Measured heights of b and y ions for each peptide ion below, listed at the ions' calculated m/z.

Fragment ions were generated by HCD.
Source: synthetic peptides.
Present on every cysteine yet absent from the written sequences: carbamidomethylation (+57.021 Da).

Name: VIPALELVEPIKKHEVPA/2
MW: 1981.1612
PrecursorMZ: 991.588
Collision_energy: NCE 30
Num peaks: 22
187.108 76 y2
213.160 23 b2
286.176 17 y3
310.213 5 b3
381.250 23 b4
552.278 16 y5
623.376 68 b6
680.373 13 y6
736.460 18 b7
808.468 5 y7
835.529 11 b8
849.003 25 b15++
885.512 100 y16++
898.538 58 b16++
1018.604 32 y9
1061.624 17 b10
1147.647 20 y10
1174.708 10 b11
1246.715 16 y11
1359.799 12 y12
1488.842 11 y13
1770.016 5 y16

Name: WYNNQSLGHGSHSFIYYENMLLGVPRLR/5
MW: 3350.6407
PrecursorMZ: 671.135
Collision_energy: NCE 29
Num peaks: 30
175.119 14 y1
271.182 3 y4++
288.203 3 y2
349.227 7 y6++
350.150 11 b2
405.769 14 y7++
462.311 20 y8++
487.606 4 y12+++
490.217 5 b13+++
527.831 13 y9++
539.239 8 b14+++
541.357 6 y4
541.961 5 y13+++
576.934 4 b15+++
584.853 56 y10++
631.289 5 b16+++
649.374 71 y11++
730.906 78 y12++
734.821 10 b13++
751.393 20 y19+++
797.079 5 y20+++
808.355 12 b14++
812.437 100 y13++
816.086 13 y21+++
853.781 7 y22+++
864.898 12 b15++
868.979 34 y14++
882.792 10 y23+++
942.514 13 y15++
986.030 8 y16++

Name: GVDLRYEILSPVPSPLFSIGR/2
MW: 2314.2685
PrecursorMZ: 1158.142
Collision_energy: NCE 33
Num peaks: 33
157.097 1 b2
175.119 4 y1
232.140 1 y2
272.124 3 b3
345.224 1 y3
385.208 1 b4
432.257 2 y4
541.309 4 b5
579.325 1 y5
704.373 1 b6
789.462 2 y7
812.441 1 b15++
833.415 4 b7
876.494 1 y8
942.517 1 b17++
946.499 2 b8
966.041 2 y17++
973.547 7 y9
1022.583 100 y18++
1042.575 1 b19++
1059.583 3 b9
1072.615 2 y10
1080.097 1 y19++
1146.615 4 b10
1169.668 11 y11
1256.700 9 y12
1342.737 7 b12
1369.784 5 y13
1482.868 5 y14
1526.821 2 b14
1611.911 2 y15
1736.958 1 b16
1774.974 3 y16

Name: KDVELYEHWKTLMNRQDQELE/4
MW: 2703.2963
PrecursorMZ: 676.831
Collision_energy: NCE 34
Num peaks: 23
148.060 100 y1
244.129 14 b2
261.145 28 y2
343.198 6 b3
472.240 4 b4
507.748 8 b8++
585.324 6 b5
600.788 7 b9++
664.835 10 b10++
691.351 2 b16+++
715.359 4 b11++
729.693 18 b17+++
748.388 4 b6
771.901 3 b12++
772.379 23 b18+++
815.394 25 b19+++
859.408 7 y20+++
877.430 6 b7
1014.489 9 b8
1094.036 7 b17++
1158.066 2 b18++
1200.568 4 b9
1222.587 3 b19++